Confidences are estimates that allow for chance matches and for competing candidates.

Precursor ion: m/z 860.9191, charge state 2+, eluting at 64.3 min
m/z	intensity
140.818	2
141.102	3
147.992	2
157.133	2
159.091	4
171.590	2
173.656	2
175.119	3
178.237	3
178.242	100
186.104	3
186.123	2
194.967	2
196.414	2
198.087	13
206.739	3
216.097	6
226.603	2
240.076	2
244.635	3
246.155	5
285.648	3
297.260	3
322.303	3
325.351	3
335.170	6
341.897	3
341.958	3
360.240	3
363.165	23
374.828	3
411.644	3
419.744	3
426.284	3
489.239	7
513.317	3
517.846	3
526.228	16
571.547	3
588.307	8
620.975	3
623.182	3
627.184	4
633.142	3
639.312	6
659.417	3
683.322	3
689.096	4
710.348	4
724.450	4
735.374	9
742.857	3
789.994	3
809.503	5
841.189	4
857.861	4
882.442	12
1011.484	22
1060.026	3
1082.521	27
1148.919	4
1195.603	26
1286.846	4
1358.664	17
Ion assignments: 175.119 y1+, 246.155 y2+, 489.239 y4+, 588.307 y5+, 735.374 y6+, 882.442 y7+, 1011.484 y8+, 1082.521 y9+, 1195.603 y10+, 1358.664 y11+, 216.097 b2+, 363.165 b3+, 526.228 b4+, 639.312 b5+, 710.348 b6+, 198.087 b2-H2O+, 335.170 a3+
Shortlist:
  (+43.01)-TAFYLAEFFVNEAR [probable, 90%]
Modifications: carbamylation on the N-terminus
Bonds covered: 11 of 13
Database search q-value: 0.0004
Precursor neutral mass: 1719.824 Da

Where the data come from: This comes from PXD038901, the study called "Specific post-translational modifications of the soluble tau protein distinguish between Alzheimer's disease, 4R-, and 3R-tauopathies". This one is from Homo sapiens. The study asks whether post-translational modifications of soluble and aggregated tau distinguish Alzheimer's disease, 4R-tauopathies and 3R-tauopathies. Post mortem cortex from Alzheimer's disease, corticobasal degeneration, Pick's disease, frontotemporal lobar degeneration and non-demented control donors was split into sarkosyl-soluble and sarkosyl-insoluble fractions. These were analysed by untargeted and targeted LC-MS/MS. Sample details: material: post mortem brain cortex. The sample was digested using trypsin. Instrument and fragmentation method: Orbitrap Fusion Lumos, HCD.